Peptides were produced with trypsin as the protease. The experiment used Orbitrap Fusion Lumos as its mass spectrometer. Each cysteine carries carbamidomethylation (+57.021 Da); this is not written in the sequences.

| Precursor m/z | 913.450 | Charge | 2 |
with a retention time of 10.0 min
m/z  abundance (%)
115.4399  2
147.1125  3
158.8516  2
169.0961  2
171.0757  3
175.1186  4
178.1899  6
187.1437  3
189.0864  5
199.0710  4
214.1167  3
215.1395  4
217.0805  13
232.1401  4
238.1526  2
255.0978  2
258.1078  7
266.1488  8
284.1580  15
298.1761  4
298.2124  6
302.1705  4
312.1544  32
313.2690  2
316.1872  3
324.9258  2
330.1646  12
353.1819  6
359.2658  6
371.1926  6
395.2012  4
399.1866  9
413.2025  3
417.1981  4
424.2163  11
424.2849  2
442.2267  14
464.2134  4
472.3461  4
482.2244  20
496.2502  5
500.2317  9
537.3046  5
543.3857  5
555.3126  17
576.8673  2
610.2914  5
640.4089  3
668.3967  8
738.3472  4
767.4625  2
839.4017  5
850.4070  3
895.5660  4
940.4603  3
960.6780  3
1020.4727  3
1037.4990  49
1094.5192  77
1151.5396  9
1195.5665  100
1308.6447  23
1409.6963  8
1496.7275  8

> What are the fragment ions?
175.1186 y1, 187.1437 internal TL-CO, 189.0864 a2, 199.0710 b2-H2O, 215.1395 internal TL, 217.0805 b2, 232.1401 y2, 298.1761 internal TIT-H2O, 302.1705 a3, 312.1544 b3-H2O, 316.1872 internal TIT, 330.1646 b3, 395.2012 y3, 399.1866 b4-H2O, 417.1981 b4, 496.2502 y4, 500.2317 b5-H2O, 610.2914 y5, 738.3472 y6, 839.4017 y7, 1020.4727 y9-NH3, 1037.4990 y9, 1094.5192 y10, 1195.5665 y11, 1308.6447 y12, 1409.6963 y13, 1496.7275 y14

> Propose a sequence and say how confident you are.
DTLSTITGPTTQNTYGR
Chance of being right: 99%

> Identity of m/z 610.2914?
It is y5 at m/z 610.2914: the last 5 residues (NTYGR), charge 1+.